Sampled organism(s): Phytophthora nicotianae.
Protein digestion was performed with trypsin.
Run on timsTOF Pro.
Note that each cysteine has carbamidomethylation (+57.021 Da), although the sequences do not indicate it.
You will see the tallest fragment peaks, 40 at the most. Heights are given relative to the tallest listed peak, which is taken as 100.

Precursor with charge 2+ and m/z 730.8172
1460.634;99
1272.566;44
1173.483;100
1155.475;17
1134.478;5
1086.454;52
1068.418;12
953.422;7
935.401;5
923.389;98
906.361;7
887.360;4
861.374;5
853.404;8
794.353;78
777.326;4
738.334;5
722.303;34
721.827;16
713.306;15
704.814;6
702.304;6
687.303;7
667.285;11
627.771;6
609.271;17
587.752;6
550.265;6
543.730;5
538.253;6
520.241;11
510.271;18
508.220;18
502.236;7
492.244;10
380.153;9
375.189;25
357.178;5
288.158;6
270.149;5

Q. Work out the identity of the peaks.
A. y10 = 1173.483, precursor = 1460.634, y8 = 923.389, y7 = 794.353, y9 = 1086.454, y11 = 1272.566, precursor-NH3++ = 722.303, b4 = 375.189, y4 = 508.220, y10-H2O = 1155.475, y5 = 609.271, precursor-H2O++ = 721.827, b6 = 667.285, b5-H2O = 520.241, b9 = 953.422, y8-NH3 = 906.361, y12++ = 687.303, b5 = 538.253, b3 = 288.158, y11-H2O++ = 627.771, b7 = 738.334, y9++ = 543.730, b4-H2O = 357.178, b3-H2O = 270.149, b9-H2O = 935.401, y7-NH3 = 777.326

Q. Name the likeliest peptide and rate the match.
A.
1. STVSYEANTNSCK	0.99

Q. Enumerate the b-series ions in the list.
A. b3, b4, b5, b6, b7 and b9.

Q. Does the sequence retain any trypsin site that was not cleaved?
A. Zero missed sites.

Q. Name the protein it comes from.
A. Uncharacterized protein (AM587_10004340, A0A0W8CW84), residues 1495 to 1507; the same sequence is also encoded elsewhere (other genes: 4).

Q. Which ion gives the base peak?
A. The peak at m/z 1173.483 is the ion y10, which here means the last 10 residues (SYEANTNSCK), charge 1+.